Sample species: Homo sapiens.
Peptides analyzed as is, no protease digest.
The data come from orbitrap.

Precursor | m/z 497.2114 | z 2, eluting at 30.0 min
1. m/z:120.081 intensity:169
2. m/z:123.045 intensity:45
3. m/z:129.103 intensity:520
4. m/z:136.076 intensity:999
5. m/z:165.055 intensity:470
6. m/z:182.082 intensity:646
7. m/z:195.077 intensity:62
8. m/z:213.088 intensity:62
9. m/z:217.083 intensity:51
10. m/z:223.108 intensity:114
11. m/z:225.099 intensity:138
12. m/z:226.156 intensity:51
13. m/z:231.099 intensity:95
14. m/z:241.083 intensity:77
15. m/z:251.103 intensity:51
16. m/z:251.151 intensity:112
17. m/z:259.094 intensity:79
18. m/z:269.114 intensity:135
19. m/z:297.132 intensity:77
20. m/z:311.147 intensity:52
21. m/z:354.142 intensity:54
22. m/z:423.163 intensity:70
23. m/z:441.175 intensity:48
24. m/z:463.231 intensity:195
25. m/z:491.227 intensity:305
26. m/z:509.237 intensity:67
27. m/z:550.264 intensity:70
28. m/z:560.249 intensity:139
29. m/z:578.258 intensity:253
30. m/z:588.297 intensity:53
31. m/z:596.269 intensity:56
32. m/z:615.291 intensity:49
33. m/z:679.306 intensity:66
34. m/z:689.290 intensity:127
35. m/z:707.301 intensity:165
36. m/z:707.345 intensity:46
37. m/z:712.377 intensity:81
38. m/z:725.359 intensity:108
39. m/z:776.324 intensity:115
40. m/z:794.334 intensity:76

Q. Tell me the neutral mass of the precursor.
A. Computed: 992.408 Da. Method: (m/z − 1.00728) × 2.

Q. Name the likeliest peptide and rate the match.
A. {"EEIHSESY": "near certain"}

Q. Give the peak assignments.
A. 182.082 (y1), 269.114 (y2), 259.094 (b2), 509.237 (b4), 596.269 (b5), 251.103 (y2-H2O), 241.083 (b2-H2O), 491.227 (b4-H2O), 578.258 (b5-H2O), 707.301 (b6-H2O), 794.334 (b7-H2O), 231.099 (a2), 217.083 (int(SE)), 225.099 (int(HS)), 251.151 (int(IH)), 354.142 (int(HSE)), 441.175 (int(HSES)), 136.076 (immonium Y)